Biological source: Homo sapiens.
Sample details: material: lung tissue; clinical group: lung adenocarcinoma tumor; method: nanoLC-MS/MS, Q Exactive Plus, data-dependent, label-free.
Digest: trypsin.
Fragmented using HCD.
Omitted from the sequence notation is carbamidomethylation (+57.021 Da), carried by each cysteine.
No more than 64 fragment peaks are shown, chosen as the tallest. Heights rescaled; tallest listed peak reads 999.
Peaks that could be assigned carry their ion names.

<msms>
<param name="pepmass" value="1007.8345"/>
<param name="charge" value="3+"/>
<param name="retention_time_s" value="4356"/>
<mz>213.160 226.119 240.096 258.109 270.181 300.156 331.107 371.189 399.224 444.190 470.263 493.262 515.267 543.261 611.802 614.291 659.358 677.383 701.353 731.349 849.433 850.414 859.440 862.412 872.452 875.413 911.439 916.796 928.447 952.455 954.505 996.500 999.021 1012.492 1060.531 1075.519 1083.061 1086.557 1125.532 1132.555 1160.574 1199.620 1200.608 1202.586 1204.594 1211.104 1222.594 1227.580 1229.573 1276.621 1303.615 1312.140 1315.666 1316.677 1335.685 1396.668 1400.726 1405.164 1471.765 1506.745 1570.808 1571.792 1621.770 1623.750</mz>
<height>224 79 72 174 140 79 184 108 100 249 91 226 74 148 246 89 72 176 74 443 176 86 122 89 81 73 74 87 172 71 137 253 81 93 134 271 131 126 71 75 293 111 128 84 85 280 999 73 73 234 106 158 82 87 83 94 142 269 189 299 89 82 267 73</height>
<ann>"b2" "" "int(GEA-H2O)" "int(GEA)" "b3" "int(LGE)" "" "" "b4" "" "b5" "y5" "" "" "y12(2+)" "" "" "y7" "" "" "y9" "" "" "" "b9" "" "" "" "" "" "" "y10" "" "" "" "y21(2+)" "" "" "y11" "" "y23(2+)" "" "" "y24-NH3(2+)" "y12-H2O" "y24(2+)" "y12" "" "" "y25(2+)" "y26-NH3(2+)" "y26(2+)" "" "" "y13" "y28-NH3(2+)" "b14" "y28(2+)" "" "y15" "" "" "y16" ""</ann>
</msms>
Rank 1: VLGEAMTGISQNAKN(deam)GNLPEFGDAISTASK (prob. 0.90)
PTMs: deamidation on N15
Chemical formula: C128H209N35O47S
Bonds covered: 16 of 29
Species: Homo sapiens
Order taken from the database: V1-L2, G8-I9, S10-K14, G16-N17, G22-D23, A24-I25, S26-K30